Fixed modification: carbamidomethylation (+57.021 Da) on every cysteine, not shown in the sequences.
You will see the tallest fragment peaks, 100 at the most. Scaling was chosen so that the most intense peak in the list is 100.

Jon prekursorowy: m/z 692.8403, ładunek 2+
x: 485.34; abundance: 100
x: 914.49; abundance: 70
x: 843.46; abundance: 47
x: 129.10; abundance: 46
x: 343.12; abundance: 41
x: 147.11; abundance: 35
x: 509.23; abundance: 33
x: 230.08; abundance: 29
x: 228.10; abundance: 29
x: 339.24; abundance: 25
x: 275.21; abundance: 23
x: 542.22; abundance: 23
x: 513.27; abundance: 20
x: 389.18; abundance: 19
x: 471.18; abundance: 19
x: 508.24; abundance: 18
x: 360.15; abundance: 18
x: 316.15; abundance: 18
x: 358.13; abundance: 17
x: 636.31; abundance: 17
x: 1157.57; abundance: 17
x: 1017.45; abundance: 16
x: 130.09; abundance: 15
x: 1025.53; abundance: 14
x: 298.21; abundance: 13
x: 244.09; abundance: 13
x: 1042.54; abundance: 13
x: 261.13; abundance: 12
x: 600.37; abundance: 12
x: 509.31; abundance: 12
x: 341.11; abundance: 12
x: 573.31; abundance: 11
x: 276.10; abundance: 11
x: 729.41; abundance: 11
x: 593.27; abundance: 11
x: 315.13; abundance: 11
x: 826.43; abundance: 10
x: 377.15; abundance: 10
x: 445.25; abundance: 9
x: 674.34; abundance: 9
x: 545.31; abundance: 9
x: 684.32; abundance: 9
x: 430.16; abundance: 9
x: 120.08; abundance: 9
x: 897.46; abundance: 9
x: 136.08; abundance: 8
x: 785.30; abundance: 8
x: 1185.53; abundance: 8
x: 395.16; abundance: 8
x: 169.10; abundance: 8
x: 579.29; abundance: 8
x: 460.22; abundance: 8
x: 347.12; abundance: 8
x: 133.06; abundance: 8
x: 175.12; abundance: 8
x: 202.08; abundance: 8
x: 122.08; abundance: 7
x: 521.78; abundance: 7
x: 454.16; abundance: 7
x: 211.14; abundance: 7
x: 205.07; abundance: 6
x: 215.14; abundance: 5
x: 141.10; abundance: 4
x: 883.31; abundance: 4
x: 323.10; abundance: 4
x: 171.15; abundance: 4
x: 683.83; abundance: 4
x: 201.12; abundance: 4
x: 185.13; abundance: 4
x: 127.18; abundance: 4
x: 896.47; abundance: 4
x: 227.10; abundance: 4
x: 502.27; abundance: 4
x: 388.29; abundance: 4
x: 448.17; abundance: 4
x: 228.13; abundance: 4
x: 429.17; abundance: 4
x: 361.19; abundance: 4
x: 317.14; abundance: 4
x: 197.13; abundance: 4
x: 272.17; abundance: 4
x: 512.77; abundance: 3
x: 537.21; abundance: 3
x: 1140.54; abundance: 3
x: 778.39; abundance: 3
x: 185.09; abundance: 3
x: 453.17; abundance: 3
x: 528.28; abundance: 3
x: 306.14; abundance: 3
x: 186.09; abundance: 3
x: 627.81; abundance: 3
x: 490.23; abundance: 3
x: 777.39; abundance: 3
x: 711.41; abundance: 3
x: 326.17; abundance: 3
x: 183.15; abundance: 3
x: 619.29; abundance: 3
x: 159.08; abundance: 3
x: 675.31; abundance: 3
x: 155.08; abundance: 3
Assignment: [Acetyl]-ANDQANEDPLKK
Confidence: 99%
Error: +2.2 ppm
Cleavages seen: 11 of 11
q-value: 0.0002
Precursor neutral mass: 1383.666 Da
Fragment assignments:
129.10 → y1-H2O
130.09 → y1-NH3
147.11 → y1
183.15 → internal-PL-CO
186.09 → internal-AN
202.08 → internal-ND-CO
211.14 → internal-PL
228.10 → b2
230.08 → internal-ND
244.09 → internal-DQ
275.21 → y2
315.13 → a3
326.17 → internal-DPL
339.24 → internal-PLK
343.12 → b3
358.13 → internal-NDQ
388.29 → y3
429.17 → internal-NDQA
430.16 → internal-ANED
453.17 → b4-H2O
454.16 → b4-NH3
471.18 → b4
485.34 → y4
512.77 → y9-H2O(2+)
513.27 → y9-NH3(2+)
521.78 → y9(2+)
542.22 → b5
579.29 → y10(2+)
600.37 → y5
627.81 → y11-NH3(2+)
636.31 → y11(2+)
683.83 → precursor-H2O(2+)
684.32 → precursor-NH3(2+)
729.41 → y6
785.30 → b7
826.43 → y7-NH3
843.46 → y7
883.31 → b8-NH3
897.46 → y8-NH3
914.49 → y8
1025.53 → y9-NH3
1042.54 → y9
1140.54 → y10-NH3
1157.57 → y10

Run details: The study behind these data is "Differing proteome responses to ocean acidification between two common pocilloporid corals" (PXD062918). Organism of origin: Stylophora pistillata. Recorded for this sample: material: whole body tissue; treatment: seawater pCO2 ~480 ppm (control); time: 62 days; medium: seawater at 28 C; method: Q Exactive HF, label-free. The proteins underwent trypsin digestion. The experiment used HCD for fragmentation.